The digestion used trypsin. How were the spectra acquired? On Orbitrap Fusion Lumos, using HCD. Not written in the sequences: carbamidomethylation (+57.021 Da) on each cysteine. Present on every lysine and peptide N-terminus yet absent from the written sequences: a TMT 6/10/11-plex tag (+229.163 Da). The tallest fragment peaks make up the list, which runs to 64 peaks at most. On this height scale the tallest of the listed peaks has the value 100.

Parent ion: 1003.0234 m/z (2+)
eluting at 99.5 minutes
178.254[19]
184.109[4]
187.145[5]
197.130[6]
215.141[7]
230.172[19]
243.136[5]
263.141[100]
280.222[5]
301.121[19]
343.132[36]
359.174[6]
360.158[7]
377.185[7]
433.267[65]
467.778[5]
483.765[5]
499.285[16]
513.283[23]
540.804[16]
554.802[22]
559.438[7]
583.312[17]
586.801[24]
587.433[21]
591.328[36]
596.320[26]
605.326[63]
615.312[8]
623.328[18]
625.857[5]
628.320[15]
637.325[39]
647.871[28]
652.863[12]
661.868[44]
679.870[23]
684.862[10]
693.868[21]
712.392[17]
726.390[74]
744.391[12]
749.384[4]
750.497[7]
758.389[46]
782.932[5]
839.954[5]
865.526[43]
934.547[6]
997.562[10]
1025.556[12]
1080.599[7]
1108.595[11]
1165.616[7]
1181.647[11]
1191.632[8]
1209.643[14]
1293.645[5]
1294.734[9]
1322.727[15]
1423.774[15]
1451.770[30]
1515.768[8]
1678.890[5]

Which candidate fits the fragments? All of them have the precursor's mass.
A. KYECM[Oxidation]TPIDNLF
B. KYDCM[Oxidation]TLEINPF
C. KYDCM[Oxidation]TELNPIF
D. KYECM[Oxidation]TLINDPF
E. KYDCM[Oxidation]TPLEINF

KYDCM[Oxidation]TLEINPF, choice B.

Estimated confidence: 99%
What each peak is:
tag ion 230.172
y2 263.141
y3-H2O 359.174
y3-NH3 360.158
y3 377.185
a1 559.438
b1 587.433
b6-H2O 2+ 628.320
b6 2+ 637.325
b7-H2O 2+ 684.862
b7 2+ 693.868
b8-H2O 2+ 749.384
b2 750.497
b8 2+ 758.389
b3 865.526
a4 997.562
b4 1025.556
b5-CH4SO 1108.595
b6-CH4SO 1209.643
b7-CH4SO 1322.727
b8-CH4SO 1451.770
b8 1515.768
b10-CH4SO 1678.890